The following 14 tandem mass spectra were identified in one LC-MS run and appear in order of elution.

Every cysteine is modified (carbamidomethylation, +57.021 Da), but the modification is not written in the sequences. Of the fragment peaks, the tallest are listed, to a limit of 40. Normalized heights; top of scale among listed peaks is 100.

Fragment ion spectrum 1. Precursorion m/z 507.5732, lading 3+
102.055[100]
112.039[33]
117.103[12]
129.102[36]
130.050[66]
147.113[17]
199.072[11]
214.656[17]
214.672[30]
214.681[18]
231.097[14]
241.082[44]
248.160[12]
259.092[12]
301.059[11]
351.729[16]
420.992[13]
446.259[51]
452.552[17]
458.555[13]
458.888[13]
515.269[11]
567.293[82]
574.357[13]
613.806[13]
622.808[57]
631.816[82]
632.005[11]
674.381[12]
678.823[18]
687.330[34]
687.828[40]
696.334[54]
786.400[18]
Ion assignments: 147.113: y1 +K, 248.160: y2 +T, 446.259: y4 +PT, 574.357: y5 +K, 351.729: y6^2 +K, 567.293: y10^2, 631.816: y11^2 +E, 696.334: y12^2 +E, 130.050: b1 +(ac)-S, 259.092: b2 +E, 129.102: y1-H2O, 515.269: y9-NH3^2, 622.808: y11-H2O^2, 687.330: y12-H2O^2, 687.828: y12-NH3^2, 241.082: b2-H2O, 102.055: a1, 231.097: a2
Assignment: (ac)-SEESNDDKKPTTK
P(correct): 99%
Chemical formula: C61H101N17O28
Bond coverage: 8 of 12
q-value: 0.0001
Order not shown by the fragments: S4-D7, P10-T11

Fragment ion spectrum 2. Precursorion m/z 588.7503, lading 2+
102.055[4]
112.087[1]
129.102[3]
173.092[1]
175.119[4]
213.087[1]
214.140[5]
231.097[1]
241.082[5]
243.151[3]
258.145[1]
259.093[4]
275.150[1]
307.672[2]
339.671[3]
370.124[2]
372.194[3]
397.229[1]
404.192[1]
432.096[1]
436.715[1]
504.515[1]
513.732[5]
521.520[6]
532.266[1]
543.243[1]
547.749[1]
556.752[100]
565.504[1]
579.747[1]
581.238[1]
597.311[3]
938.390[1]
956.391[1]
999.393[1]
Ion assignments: 175.119: y1 +R, 275.150: y4^2 +AM(ox)R, 339.671: y5^2 +E, 404.192: y6^2 +E, 241.082: b2 +(pyro)-QE, 370.124: b3 +E, 532.266: y4-NH3, 243.151: y4-CH4SO^2, 307.672: y5-CH4SO^2, 372.194: y6-CH4SO^2, 938.390: b8-CH4SO, 213.087: a2, 556.752: parent-CH4SO^2, 579.747: parent-H2O^2, 102.055: immonium E, 112.087: immonium R-NH3
Assignment: (pyro)-QEEEEAM(ox)RR
P(correct): 90%
Chemical formula: C45H73N15O20S
Bond coverage: 5 of 8
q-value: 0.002
Order not shown by the fragments: Q1-E2, A6-R8

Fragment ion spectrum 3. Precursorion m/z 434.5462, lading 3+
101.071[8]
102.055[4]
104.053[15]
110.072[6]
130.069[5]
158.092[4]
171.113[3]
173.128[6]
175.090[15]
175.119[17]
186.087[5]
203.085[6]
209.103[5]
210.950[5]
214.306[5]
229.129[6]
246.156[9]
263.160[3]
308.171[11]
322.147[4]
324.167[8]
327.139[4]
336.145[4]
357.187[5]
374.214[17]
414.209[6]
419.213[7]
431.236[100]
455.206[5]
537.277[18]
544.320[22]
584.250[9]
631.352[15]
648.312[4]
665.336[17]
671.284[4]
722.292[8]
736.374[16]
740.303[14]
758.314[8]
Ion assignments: 175.119: y1 +R, 246.156: y2 +A, 374.214: y3 +Q, 431.236: y4 +G, 544.320: y5 +L, 631.352: y6 +S, 171.113: b2 +VA, 308.171: b3 +H, 455.206: b4 +M(ox), 584.250: b5 +E, 671.284: b6 +S, 336.145: b6^2, 758.314: b7 +S, 158.092: y1-NH3, 229.129: y2-NH3, 357.187: y3-NH3, 414.209: y4-NH3, 327.139: b6-H2O^2, 740.303: b7-H2O, 186.087: int GQ, 209.103: int AH, 101.071: immonium Q, 102.055: immonium E, 104.053: immonium M, 110.072: immonium H
Assignment: VAHM(ox)ESSLGQAR
P(correct): 99%
Chemical formula: C52H88N18O19S
Bond coverage: 10 of 11
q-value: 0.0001
Order not shown by the fragments: V1-A2

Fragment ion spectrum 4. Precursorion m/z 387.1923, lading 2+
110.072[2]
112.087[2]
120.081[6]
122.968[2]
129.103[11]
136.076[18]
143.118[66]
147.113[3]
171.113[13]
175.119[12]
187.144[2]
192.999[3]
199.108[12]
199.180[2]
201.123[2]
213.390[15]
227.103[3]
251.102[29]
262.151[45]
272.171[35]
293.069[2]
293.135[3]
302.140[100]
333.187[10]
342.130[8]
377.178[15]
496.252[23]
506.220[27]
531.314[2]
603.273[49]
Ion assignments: 175.119: y1 +R, 262.151: y2 +S, 377.178: y3 +D, 506.220: y4 +E, 603.273: y5 +P, 302.140: y5^2, 171.113: b2 +GL, 293.135: y5-H2O^2, 143.118: a2, 199.108: int PE-CO, 227.103: int PE, 342.130: int PED, 112.087: immonium R-NH3
Assignment: GLPEDSR
P(correct): 98%
Chemical formula: C31H52N10O13
Bond coverage: 5 of 6
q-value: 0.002
Order not shown by the fragments: G1-L2

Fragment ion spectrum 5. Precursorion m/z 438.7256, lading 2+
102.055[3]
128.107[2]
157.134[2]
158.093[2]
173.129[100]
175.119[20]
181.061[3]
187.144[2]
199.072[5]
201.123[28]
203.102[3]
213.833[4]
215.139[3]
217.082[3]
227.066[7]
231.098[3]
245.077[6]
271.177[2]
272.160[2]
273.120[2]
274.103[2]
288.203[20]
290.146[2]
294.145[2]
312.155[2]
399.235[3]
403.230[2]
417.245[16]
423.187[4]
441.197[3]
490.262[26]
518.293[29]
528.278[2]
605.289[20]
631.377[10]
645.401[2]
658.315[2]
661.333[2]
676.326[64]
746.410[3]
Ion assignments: 175.119: y1 +R, 290.146: y2 +D, 403.230: y3 +L, 490.262: y4 +S, 605.289: y5 +D, 676.326: y6 +A, 201.123: b2 +SL, 272.160: b3 +A, 158.093: y1-NH3, 273.120: y2-NH3, 294.145: y5-H2O^2, 658.315: y6-H2O, 173.129: a2, 274.103: int ADS
Assignment: SLADSLDR
P(correct): 99%
Chemical formula: C35H61N11O15
Bond coverage: 6 of 7
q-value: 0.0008
Order not shown by the fragments: S1-L2

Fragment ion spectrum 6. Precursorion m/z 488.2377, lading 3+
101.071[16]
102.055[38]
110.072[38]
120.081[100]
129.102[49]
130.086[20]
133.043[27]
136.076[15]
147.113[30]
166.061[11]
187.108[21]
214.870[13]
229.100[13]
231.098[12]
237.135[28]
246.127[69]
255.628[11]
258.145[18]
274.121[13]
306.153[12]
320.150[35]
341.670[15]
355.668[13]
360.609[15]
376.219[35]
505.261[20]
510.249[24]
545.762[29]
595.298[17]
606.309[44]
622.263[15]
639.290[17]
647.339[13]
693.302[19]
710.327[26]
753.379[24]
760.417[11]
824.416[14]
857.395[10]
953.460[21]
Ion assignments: 147.113: y1 +K, 376.219: y3 +TQ, 505.261: y4 +E, 606.309: y5 +T, 753.379: y6 +F, 824.416: y7 +A, 953.460: y8 +E, 545.762: y9^2 +H, 595.298: y10^2 +V, 274.121: b2 +CL, 510.249: b4 +VH, 255.628: b4^2, 639.290: b5 +E, 320.150: b5^2, 710.327: b6 +A, 355.668: b6^2, 857.395: b7 +F, 129.102: y1-H2O, 130.086: y1-NH3, 258.145: y2-NH3, 133.043: a1, 246.127: a2, 231.098: int TE, 237.135: int VH, 101.071: immonium Q, 102.055: immonium E, 110.072: immonium H, 120.081: immonium F
Assignment: CLVHEAFTETQK
P(correct): 99%
Chemical formula: C63H99N17O21S
Bond coverage: 9 of 11
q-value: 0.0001
Order not shown by the fragments: C1-L2, T10-Q11

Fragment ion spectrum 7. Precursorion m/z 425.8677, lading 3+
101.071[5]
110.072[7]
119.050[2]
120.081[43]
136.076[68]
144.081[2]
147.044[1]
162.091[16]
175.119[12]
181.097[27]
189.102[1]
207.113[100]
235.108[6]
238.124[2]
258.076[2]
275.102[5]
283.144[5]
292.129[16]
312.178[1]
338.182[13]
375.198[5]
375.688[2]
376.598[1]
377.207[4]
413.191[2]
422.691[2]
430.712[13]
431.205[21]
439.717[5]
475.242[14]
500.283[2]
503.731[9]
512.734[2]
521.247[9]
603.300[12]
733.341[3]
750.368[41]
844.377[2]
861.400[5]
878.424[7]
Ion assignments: 175.119: y1 +R, 338.182: y2 +Y, 475.242: y3 +H, 238.124: y3^2, 603.300: y4 +Q, 750.368: y5 +F, 375.688: y5^2, 878.424: y6 +Q, 439.717: y6^2, 521.247: y7^2 +Y, 235.108: b2 +SF, 733.341: y5-NH3, 861.400: y6-NH3, 431.205: y6-NH3^2, 512.734: y7-NH3^2, 207.113: a2, 292.129: int YQ, 413.191: int FQH, 101.071: immonium Q, 110.072: immonium H, 120.081: immonium F, 136.076: immonium Y
Assignment: SFYQFQHYR
P(correct): 99%
Chemical formula: C61H78N16O15
Bond coverage: 7 of 8
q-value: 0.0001
Order not shown by the fragments: S1-F2

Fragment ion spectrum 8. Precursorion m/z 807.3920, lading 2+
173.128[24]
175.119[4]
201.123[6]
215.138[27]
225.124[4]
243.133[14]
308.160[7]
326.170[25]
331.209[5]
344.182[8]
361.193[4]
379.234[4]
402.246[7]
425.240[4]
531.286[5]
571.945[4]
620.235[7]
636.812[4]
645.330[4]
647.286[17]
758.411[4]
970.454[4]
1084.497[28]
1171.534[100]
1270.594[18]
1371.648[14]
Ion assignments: 175.119: y1 +R, 1171.534: y9, 1270.594: y10 +V, 1371.648: y11 +T, 243.133: b2 +EL, 344.182: b3 +T, 225.124: b2-H2O, 326.170: b3-H2O, 425.240: b4-H2O, 215.138: a2, 173.128: int TV-CO, 201.123: int TV
Assignment: ELTVDNSFEFEKR
P(correct): 90%
Chemical formula: C71H108N18O25
Bond coverage: 4 of 12
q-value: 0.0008
Order not shown by the fragments: E1-L2, D5-K12

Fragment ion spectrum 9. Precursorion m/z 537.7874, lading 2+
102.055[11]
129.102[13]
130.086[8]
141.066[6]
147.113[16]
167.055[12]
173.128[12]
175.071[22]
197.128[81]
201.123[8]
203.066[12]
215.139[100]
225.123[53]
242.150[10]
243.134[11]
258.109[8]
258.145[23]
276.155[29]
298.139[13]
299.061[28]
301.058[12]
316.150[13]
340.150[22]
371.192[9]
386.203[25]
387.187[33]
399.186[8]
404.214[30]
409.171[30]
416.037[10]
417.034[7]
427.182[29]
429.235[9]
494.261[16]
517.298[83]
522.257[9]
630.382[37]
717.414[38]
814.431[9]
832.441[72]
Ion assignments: 147.113: y1 +K, 276.155: y2 +E, 404.214: y3 +Q, 517.298: y4 +L, 630.382: y5 +L, 717.414: y6 +S, 832.441: y7 +D, 243.134: b2 +EL, 129.102: y1-H2O, 130.086: y1-NH3, 258.145: y2-H2O, 386.203: y3-H2O, 387.187: y3-NH3, 814.431: y7-H2O, 225.123: b2-H2O, 340.150: b3-H2O, 427.182: b4-H2O, 102.055: a1, 215.139: a2, 173.128: int SL-CO, 175.071: int DS-CO, 201.123: int SL, 203.066: int DS, 242.150: int LQ, 258.109: int QE, 298.139: int LDS-H2O, 316.150: int LDS, 371.192: int LQE, 429.235: int LDSL
Assignment: ELDSLLQEK
P(correct): 99%
Chemical formula: C46H79N11O18
Bond coverage: 7 of 8
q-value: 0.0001
Order not shown by the fragments: E1-L2

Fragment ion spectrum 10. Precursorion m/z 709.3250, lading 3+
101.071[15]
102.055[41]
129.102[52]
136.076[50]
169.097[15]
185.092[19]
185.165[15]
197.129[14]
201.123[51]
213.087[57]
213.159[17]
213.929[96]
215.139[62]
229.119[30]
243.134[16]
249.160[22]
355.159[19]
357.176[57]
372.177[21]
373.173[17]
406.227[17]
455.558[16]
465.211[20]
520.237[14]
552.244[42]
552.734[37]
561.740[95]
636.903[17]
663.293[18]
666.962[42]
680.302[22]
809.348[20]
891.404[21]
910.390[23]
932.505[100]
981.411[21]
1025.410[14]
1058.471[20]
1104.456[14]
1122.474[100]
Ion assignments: 465.211: y4, 552.244: y5 +S, 680.302: y6 +Q, 809.348: y7 +E, 910.390: y8 +T, 1025.410: y9 +D, 1122.474: y10 +P, 561.740: y10^2, 229.119: b2 +VE, 357.176: b3 +Q, 520.237: b4 +Y, 891.404: b7 +LEE, 129.102: y1-H2O, 1058.471: y10-CH4SO, 1104.456: y10-H2O, 552.734: y10-H2O^2, 201.123: a2, 185.092: int PD-CO, 213.087: int PD, 215.139: int LE-CO, 243.134: int LE, 372.177: int LEE, 101.071: immonium Q, 102.055: immonium E, 136.076: immonium Y
Assignment: VEQYLEELPDTEQSGM(ox)NK
P(correct): 99%
Chemical formula: C89H140N22O36S
Bond coverage: 11 of 17
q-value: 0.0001
Order not shown by the fragments: V1-E2, L5-E7, G15-K18

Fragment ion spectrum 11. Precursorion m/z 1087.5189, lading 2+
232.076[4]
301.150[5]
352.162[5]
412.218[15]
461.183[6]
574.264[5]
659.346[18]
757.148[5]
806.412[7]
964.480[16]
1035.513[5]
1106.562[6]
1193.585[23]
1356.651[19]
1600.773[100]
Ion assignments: 659.346: y7, 806.412: y8 +F, 964.480: y10 +GT, 1035.513: y11 +A, 1106.562: y12 +A, 1193.585: y13 +S, 1356.651: y14 +Y, 1600.773: y16 +PF, 301.150: b4, 461.183: b5 +C, 574.264: b6 +L, 232.076: int AC
Assignment: TGAACLPFYSAAGTFPSGVSGR
P(correct): 90%
Chemical formula: C96H144N26O30S
Bond coverage: 10 of 21
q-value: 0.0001
Order not shown by the fragments: T1-A4, P7-F8, G13-T14, P16-R22

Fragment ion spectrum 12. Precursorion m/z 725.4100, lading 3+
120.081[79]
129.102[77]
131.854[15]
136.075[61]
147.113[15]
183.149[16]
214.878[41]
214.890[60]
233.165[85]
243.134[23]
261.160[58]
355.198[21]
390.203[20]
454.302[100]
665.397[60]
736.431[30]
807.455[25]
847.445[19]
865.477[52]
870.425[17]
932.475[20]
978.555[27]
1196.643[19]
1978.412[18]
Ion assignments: 147.113: y1 +K, 454.302: y4 +PPL, 665.397: y6 +PN, 736.431: y7 +A, 865.477: y8 +E, 978.555: y9 +L, 261.160: b2 +FL, 390.203: b3 +E, 1196.643: b10, 129.102: y1-H2O, 233.165: a2, 243.134: int LE, 355.198: int PEK, 120.081: immonium F
Assignment: FLEPEKPELILEAPNPPLK
P(correct): 90%
Chemical formula: C103H164N22O29
Bond coverage: 8 of 18
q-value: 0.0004
Order not shown by the fragments: F1-L2, P4-I10, P14-N15, P16-L18

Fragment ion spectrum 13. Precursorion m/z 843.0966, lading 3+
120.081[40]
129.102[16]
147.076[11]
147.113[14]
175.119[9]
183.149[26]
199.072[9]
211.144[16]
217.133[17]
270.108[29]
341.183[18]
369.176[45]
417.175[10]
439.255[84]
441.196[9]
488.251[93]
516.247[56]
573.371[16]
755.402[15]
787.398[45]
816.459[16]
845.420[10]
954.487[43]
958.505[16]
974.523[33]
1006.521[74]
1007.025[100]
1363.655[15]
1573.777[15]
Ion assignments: 147.113: y1 +K, 573.371: y5, 816.459: y7 +QD, 1363.655: y12, 1573.777: y14 +PI, 787.398: y14^2, 1006.521: y18^2, 417.175: b4, 516.247: b5 +V, 954.487: b9, 129.102: y1-H2O, 755.402: y14-CH4SO^2, 974.523: y18-CH4SO^2, 217.133: a2, 488.251: a5, 183.149: int PL-CO, 211.144: int PL, 270.108: int PDG, 369.176: int PDGV, 439.255: int PLLD, 441.196: int DPID, 120.081: immonium F, 1007.025: y18^2 M+1
Assignment: FPDGVPLLDPIDDM(ox)GIQDQGLKK
P(correct): 90%
Chemical formula: C112H179N27O37S
Bond coverage: 7 of 22
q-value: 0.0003
Order not shown by the fragments: F1-G4, P6-D9, P10-I11, D12-I16, Q17-D18, Q19-K22

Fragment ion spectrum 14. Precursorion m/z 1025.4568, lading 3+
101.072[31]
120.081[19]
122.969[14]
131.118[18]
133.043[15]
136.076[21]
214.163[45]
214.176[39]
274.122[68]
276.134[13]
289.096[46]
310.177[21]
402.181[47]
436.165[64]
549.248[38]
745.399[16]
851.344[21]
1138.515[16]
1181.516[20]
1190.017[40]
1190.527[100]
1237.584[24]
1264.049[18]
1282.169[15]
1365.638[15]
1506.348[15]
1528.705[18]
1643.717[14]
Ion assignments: 310.177: y2 +YK, 745.399: y6, 1138.515: y9 +DYD, 1237.584: y10 +V, 1365.638: y11 +Q, 1528.705: y12 +Y, 1190.017: y19^2, 274.122: b2 +IC, 402.181: b3 +Q, 549.248: b4 +F, 1181.516: y19-NH3^2, 276.134: int QF, 289.096: int CQ, 436.165: int CQF, 101.072: immonium Q, 120.081: immonium F, 133.043: immonium C(cam), 136.076: immonium Y, 1190.527: y19^2 M+1
Assignment: ICQFFPSFCMLDYQVDYDNHALYK
P(correct): 90%
Chemical formula: C141H196N32O40S3
Bond coverage: 10 of 23
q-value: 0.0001
Order not shown by the fragments: I1-C2, P6-D12, D16-D18, N19-L22, Y23-K24

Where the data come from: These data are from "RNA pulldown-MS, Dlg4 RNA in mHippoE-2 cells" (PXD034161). Source species: Mus musculus. Conditions of this sample: strain: mHippoE-2; material: hippocampal cell line lysate; extract: RNA pulldown, streptavidin-agarose, biotin elution. Proteins were digested with trypsin. Run on Q Exactive HF.